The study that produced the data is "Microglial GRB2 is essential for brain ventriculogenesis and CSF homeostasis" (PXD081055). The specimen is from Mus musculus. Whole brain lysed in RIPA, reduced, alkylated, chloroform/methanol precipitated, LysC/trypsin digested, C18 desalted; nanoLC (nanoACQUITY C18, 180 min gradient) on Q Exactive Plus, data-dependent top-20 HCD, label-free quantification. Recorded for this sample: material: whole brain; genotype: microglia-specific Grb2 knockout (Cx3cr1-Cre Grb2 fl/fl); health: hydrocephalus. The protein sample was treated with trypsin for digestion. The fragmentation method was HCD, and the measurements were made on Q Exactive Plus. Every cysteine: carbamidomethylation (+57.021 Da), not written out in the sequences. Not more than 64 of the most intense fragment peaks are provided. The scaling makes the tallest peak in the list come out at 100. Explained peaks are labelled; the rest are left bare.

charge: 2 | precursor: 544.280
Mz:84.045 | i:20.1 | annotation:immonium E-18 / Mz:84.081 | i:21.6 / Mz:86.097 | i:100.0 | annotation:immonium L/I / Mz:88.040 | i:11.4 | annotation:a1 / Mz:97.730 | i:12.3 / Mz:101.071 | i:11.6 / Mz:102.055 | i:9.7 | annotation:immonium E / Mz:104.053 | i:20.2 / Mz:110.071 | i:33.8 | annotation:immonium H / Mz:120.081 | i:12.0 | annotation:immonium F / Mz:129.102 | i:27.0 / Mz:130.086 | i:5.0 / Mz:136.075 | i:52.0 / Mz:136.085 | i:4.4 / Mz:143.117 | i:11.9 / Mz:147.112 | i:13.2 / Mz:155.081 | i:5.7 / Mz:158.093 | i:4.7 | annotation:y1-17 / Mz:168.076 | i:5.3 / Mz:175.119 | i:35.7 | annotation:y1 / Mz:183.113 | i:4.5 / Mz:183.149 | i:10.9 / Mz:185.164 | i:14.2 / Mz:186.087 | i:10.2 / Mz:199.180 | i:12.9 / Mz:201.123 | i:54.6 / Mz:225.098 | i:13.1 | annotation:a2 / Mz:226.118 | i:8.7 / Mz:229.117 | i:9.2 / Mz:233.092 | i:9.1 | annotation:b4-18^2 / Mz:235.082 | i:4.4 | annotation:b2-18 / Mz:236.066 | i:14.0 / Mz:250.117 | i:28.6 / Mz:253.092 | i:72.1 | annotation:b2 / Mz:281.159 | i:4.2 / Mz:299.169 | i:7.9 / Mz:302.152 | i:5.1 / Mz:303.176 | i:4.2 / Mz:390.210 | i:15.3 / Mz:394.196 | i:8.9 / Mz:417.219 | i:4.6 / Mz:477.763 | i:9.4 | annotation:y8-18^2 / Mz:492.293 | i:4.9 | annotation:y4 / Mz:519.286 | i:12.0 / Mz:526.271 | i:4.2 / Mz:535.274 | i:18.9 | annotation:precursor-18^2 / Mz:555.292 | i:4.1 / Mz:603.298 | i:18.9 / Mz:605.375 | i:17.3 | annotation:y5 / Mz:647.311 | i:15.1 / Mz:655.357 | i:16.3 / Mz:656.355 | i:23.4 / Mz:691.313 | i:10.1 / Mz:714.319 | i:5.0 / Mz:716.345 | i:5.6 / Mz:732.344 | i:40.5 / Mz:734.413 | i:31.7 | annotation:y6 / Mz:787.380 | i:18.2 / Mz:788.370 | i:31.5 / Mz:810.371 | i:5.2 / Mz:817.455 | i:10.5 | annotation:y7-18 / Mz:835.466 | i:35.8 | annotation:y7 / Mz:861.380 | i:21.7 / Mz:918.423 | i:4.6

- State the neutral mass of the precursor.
  1086.545 Da, which is the difference m/z − 1.00728 multiplied by 2.

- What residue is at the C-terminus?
  R, arginine.

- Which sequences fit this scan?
  DHTEIVFAR, 0.99
Looks chimeric with: DLEEWNQR (2+, m/z 545.25): 229.117 [b2], 303.176 [y2], 417.219 [y3], 603.298 [y4], 732.344 [y5], 861.380 [y6]